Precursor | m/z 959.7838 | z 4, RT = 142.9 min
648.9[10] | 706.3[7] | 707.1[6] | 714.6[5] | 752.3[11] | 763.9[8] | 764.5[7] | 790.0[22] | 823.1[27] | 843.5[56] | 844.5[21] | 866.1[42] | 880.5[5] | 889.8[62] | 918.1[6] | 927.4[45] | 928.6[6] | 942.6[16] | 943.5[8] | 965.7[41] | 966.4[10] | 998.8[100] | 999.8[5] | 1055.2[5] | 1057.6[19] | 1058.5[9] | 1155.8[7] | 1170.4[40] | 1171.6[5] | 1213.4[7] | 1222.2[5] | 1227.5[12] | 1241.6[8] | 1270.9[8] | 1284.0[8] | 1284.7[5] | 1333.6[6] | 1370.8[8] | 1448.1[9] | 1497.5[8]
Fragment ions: 648.9 b9²⁺ | 706.3 b10²⁺ | 752.3 b15³⁺ | 763.9 b11²⁺ | 790.0 b16³⁺ | 823.1 b17³⁺ | 843.5 y9 | 844.5 y9 13C | 866.1 b18³⁺ | 889.8 b19³⁺ | 927.4 b20³⁺ | 942.6 y10 | 943.5 y10 13C | 965.7 b21³⁺ | 998.8 b22³⁺ | 1057.6 y11 | 1058.5 y11 13C | 1155.8 y20²⁺ | 1170.4 y12 or y30³⁺ | 1213.4 y21²⁺ | 1241.6 y13 | 1270.9 y22²⁺ | 1370.8 y14 | 1448.1 b21²⁺ | 1497.5 b22²⁺
Best candidate: [TMT6plex]-VPLFIRPEDDDEK[TMT6plex]QLLVEAIDVPAGTATLGR (prob. 90%)
Calculated monoisotopic mass: 3835.1137 Da | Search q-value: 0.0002 | Residues whose order the peaks leave open: V1-D9, E12-L15, P23-R31

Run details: This one is from Homo sapiens. The digestion used trypsin. Peptides were fragmented with CID and the spectra were recorded on Orbitrap Fusion Lumos. Fragments were measured at unit resolution, so match them within 0.5 m/z.